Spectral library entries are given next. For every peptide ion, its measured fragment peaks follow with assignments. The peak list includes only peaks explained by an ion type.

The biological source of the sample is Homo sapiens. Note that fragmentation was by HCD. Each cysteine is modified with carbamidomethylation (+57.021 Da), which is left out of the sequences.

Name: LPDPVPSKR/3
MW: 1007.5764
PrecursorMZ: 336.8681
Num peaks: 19
175.120 223 y1
183.150 35 a2
244.154 141 y4 2+
299.173 213 y8 3+
310.142 73 int PDP
312.158 34 int DPV
326.172 38 b3
342.216 211 y6 2+
381.216 75 int PVPS
390.249 106 y3
399.729 66 y7 2+
409.211 62 int PDPV
423.228 41 b4
448.255 84 y8 2+
470.276 57 y4-NH3
487.302 999 y4
586.371 50 y5
683.424 515 y6
798.449 51 y7
Confidence: 99%

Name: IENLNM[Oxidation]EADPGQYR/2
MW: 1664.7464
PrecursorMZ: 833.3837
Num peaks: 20
175.120 34 y1
200.140 34 int NL-CO
215.139 49 a2
228.135 23 int NL
243.134 82 b2
262.086 19 int NM[Oxidation]
283.141 18 int PGQ
338.184 47 y2
339.168 18 b3-H2O
357.178 93 b3
523.263 27 y4
567.279 15 b5-NH3
603.289 45 y5-NH3
620.317 999 y5
735.344 45 y6
806.385 35 y7
935.423 56 y8
1018.467 29 y9-CH4SO
1082.469 32 y9
1196.505 39 y10
Confidence: 99%

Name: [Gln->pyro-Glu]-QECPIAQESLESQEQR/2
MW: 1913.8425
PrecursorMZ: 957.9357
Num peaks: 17
183.149 564 int PI-CO
211.145 73 int PI
282.180 120 int PIA
303.177 219 y2
401.114 534 b3
432.220 73 y3
498.163 87 b4
611.248 571 b5
647.310 465 y5
682.288 274 b6
757.878 242 y13 2+
776.352 362 y6
889.439 283 y7
976.468 667 y8
1105.505 571 y9
1233.577 682 y10
1304.609 999 y11
Confidence: 99%

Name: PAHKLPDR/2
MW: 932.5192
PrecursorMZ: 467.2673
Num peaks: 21
110.072 932 H immonium
141.102 118 a2
158.093 55 y1-NH3
169.097 51 b2
175.119 904 y1
209.104 232 int AH
266.161 234 int HK
306.155 160 b3
370.171 92 y3-NH3
379.247 61 int HKL
383.222 645 y6 2+
387.199 447 y3
418.740 90 y7 2+
434.251 65 b4
500.283 962 y4
529.326 84 b5-H2O
610.369 72 y5-H2O
611.357 52 y5-NH3
628.378 999 y5
765.437 182 y6
836.475 74 y7
Confidence: 99%